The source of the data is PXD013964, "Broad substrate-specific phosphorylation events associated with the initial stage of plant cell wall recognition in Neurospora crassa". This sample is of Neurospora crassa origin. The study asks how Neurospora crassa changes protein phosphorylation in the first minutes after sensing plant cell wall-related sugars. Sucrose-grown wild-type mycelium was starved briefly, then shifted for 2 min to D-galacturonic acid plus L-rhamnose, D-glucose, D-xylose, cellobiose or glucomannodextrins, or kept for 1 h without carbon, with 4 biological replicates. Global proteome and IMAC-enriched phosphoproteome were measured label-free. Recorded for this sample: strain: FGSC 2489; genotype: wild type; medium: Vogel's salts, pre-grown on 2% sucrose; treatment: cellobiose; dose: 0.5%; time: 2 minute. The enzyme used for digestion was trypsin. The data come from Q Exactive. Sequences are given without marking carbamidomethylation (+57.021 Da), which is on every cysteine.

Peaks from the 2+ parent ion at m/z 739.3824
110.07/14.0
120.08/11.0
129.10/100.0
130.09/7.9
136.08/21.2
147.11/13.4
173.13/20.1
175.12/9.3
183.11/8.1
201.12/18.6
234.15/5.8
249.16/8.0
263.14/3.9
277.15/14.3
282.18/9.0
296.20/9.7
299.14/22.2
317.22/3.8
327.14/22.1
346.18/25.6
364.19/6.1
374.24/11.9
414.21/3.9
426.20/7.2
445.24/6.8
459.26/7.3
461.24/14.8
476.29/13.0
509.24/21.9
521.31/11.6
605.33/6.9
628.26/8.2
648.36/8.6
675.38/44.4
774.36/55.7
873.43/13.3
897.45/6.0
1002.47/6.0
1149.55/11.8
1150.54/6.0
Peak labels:
ion	m/z
y1	147.11
y4	461.24
y7	774.36
y8	873.43
y9	1002.47
y10	1149.55
b2	201.12
b4	476.29
b5	605.33
y1-H2O	129.10
y1-NH3	130.09
b2-H2O	183.11
b4-NH3	459.26
a2	173.13
int PSEGQE	628.26
Imm-F	120.08
What it could be:
- SLKFEVPSEGQEK | 0.99
Formula: C65H104N16O23 | Calculated monoisotopic mass: 1476.7460 Da | Explained intensity: 51% | Cleavages seen: 7 of 12 | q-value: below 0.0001 | Organism: Neurospora crassa | Precursor neutral mass: 1476.750 Da | Order taken from the database: S1-L2, P7-E9, G10-E12